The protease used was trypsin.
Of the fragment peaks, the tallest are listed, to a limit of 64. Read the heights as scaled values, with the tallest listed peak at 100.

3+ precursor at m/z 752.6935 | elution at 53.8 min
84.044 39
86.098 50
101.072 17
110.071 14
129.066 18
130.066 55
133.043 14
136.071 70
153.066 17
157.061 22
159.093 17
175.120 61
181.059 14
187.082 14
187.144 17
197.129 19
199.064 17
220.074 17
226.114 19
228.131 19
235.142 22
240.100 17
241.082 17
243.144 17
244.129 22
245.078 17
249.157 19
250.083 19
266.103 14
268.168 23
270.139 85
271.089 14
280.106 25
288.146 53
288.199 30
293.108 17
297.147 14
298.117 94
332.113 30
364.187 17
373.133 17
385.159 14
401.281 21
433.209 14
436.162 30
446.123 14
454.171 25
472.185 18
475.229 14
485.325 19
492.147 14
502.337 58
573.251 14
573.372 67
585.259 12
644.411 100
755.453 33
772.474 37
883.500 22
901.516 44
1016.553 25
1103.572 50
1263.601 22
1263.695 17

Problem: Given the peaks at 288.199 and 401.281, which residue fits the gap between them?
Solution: Gap: 113.082 | Match: leucine or isoleucine (L/I) | Residue mass: 113.084

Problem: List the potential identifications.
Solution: {"EWSSLYVQC[Carbamidomethyl]SDEQAATLLR": "99%"}

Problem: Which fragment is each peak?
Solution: y(1) +R 175.120 | y(2) +L 288.199 | y(3) +L 401.281 | y(4) +T 502.337 | y(5) +A 573.372 | y(6) +A 644.411 | y(7) +Q 772.474 | y(8) +E 901.516 | y(9) +D 1016.553 | y(10) +S 1103.572 | y(11) +C[Carbamidomethyl] 1263.601 | y(7)-NH3 755.453 | y(8)-H2O 883.500 | b(2)-H2O 298.117 | b(4)-H2O 472.185 | b(5)-H2O 585.259 | int(VQ) 228.131 | int(AAT) 244.129 | int(DE) 245.078 | int(SDE) 332.113 | int(SLY) 364.187 | int(DEQ) 373.133 | int(C[Carbamidomethyl]SDE) 492.147 | imm. E-H2O 84.044 | imm. L/I 86.098 | imm. Q 101.072 | imm. C(cam) 133.043 | imm. W 159.093